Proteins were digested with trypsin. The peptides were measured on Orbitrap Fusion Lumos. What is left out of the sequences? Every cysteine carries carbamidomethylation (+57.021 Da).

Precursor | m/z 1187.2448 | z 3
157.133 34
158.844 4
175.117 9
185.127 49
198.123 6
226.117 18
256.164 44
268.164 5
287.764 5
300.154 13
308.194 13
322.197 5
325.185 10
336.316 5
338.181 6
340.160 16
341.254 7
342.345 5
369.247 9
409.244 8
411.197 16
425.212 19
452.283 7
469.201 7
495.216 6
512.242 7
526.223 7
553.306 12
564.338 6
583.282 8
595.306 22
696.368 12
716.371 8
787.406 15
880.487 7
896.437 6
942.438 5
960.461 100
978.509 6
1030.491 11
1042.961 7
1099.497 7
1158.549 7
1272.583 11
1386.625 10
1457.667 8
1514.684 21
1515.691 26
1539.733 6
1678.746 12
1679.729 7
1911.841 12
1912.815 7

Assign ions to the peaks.
175.117	y1 +R
338.181	y2 +Y
425.212	y3 +S
553.306	y4 +K
716.371	y5 +Y
787.406	y6 +A
1030.491	y8 +NE
1158.549	y9 +Q
1272.583	y10 +N
1386.625	y11 +N
1457.667	y12 +A
1514.684	y13 +G
1911.841	y16 +AYY
185.127	b2 +AL
256.164	b3 +A
369.247	b4 +I
157.133	a2
341.254	a4
198.123	internal PQ-28
226.117	internal PQ
300.154	internal AID
340.160	internal PQN
411.197	internal PQNA
512.242	internal PQNAT
583.282	internal PQNATA
1515.691	y13 iso1

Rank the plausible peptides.
* ALAIDPQNATALLAIGDAYYGANNQNEAYKSYR [99%]

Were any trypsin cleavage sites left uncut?
1, C-terminal to K30.

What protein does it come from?
TPR repeat-containing protein (Fjoh_0488, A5FMN9), residues 150 to 182.

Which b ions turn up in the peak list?
b2, b3 and b4.